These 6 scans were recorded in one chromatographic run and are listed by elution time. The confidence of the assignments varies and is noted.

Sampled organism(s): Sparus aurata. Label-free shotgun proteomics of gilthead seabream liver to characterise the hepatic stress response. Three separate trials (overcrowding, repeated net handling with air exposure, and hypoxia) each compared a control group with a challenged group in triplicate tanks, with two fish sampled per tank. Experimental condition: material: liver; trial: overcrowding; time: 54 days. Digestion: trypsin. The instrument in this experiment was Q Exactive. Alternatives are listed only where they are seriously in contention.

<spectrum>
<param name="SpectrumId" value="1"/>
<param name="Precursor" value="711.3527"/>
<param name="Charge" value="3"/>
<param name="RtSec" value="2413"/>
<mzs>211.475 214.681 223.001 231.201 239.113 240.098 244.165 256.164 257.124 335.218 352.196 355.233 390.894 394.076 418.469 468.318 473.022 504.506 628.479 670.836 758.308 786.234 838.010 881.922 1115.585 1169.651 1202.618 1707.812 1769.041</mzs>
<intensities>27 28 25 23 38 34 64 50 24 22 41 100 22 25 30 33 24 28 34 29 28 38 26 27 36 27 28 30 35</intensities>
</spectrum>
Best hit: QQIPDPNHSQTLNQEVQR 0.60
Interpreted peaks: y9 1115.585; y10 1202.618; y15^2 881.922; b2 257.124; b2-H2O 239.113; b2-NH3 240.098; b3-H2O 352.196

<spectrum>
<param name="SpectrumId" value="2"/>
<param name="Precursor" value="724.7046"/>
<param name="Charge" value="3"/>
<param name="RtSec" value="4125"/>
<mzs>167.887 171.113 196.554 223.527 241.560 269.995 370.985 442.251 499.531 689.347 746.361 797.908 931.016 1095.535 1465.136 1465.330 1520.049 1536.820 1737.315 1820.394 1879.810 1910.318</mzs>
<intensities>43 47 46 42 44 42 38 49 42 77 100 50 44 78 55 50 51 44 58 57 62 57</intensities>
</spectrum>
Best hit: VAVEERDPAGAFALGPSSSPSK 0.60
Interpreted peaks: y7 689.347; y8 746.361; b2 171.113; b11 1095.535

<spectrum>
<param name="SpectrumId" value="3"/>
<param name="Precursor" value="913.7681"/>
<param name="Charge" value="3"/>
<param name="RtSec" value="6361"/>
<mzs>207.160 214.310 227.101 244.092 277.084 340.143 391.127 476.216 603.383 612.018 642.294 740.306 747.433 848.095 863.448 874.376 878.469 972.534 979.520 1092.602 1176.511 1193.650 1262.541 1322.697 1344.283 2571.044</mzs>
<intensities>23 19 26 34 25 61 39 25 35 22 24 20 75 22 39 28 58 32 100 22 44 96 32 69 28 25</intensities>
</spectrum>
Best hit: MAHLAPELPAVAEFSTAETMGHSADR 0.60
Interpreted peaks: y6 642.294; y8 874.376; y12 1262.541; b3 340.143; b8 863.448
Probable second peptide in the scan: GGEM[Oxidation]IETLTMGSTTLIR, 2+, precursor 913.46. Ions: b3 244.092; b4 391.127; y5 603.383; y7 747.433; y8 878.469; y9 979.520; y10 1092.602; y11 1193.650; y12 1322.697

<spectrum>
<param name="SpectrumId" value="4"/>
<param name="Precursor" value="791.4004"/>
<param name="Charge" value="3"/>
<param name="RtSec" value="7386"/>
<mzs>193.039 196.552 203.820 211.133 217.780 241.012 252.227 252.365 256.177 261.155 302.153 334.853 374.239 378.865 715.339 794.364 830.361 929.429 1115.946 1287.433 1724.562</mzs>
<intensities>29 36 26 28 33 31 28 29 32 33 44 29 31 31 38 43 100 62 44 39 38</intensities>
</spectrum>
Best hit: TRDVQDDVHSSFAQLLGELNK 0.90
Chemical formula: C101H162N30O36 | Precursor mass error: +1.1 ppm | Protein: Serpin B6 (LOC115569725, A0A671Z396) | Location: 104-124
Interpreted peaks: y2 261.155; y3 374.239; b6 715.339; b7 830.361; b8 929.429

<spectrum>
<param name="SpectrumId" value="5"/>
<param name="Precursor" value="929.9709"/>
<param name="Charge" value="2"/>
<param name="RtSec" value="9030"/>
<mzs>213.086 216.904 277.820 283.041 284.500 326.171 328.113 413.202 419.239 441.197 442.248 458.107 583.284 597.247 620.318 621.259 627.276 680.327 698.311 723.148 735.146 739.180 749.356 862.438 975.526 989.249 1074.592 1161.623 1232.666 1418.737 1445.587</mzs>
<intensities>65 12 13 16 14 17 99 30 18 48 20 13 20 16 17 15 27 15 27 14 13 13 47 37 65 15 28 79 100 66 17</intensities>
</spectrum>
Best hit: DPDLWASVLLESNPFR 0.99
Chemical formula: C85H127N21O26 | Precursor mass error: +0.6 ppm | Protein: Clathrin heavy chain (cltca, A0A671V0B5) | Location: 957-972
Interpreted peaks: y3 419.239; y5 620.318; y6 749.356; y7 862.438; y8 975.526; y9 1074.592; y10 1161.623; y11 1232.666; y12 1418.737; b2 213.086; b3 328.113; b4 441.197; b5 627.276; b6 698.311; a4 413.202; int(PDL) 326.171; int(PDLWA) 583.284

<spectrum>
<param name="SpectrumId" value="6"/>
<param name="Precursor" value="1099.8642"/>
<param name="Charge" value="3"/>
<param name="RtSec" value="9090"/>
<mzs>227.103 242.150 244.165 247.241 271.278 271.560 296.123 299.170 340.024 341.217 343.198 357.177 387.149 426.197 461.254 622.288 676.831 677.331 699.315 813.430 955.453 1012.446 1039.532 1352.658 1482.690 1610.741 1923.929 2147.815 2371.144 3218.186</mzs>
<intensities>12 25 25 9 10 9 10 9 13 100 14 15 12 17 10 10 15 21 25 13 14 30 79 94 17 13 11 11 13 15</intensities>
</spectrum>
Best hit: DLQSLETWMLQTLQEEPSEPETELEPPK 0.90
Chemical formula: C144H225N33O53S | Precursor mass error: +1.9 ppm | Protein: protein disulfide-isomerase (TXNDC5, A0A671VRA8) | Location: 159-186
Interpreted peaks: y2 244.165; y3 341.217; y7 813.430; y9 1039.532; y12 1352.658; y12^2 676.831; y14 1610.741; b3 357.177; b4-H2O 426.197; b8-H2O 955.453; int(EP) 227.103; int(LQ) 242.150; int(LQT) 343.198; int(QEE) 387.149; int(PETELE) 699.315; y12^2+i 677.331